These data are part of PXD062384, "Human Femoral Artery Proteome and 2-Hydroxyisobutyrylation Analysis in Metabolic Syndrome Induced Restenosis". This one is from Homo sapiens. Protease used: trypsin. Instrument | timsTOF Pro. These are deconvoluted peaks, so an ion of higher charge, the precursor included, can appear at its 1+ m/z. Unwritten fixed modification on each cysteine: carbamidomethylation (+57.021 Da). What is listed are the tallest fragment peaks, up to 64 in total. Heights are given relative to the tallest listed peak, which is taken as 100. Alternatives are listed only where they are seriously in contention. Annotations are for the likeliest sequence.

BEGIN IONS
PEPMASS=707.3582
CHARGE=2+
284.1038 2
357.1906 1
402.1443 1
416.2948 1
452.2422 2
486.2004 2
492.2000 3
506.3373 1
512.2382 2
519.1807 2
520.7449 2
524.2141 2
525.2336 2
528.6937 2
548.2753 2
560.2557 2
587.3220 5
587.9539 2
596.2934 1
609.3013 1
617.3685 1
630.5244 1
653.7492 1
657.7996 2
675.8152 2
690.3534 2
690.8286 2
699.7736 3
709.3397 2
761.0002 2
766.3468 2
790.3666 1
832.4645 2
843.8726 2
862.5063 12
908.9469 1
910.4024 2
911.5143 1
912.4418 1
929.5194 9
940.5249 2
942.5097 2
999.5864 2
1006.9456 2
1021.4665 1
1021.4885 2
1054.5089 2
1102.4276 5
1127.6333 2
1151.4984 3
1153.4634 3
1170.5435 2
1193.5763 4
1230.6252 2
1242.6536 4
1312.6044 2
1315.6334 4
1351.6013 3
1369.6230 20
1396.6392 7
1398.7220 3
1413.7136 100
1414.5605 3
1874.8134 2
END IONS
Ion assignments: 506.3373 y4, 862.5063 y8, 1127.6333 y10 +QH, 1242.6536 y11 +D, 1021.4665 b10, 1151.4984 b11-17, 1413.7136 precursor
Ranking:
  NGDQHPSATLFVK (90%)
Mods: none
Elemental formula: C62H96N18O20
Monoisotopic mass: 1412.7048 Da
Mass error: -2.1 ppm
Intensity explained: 46%
Organism: Homo sapiens
Neutral mass: 1412.702 Da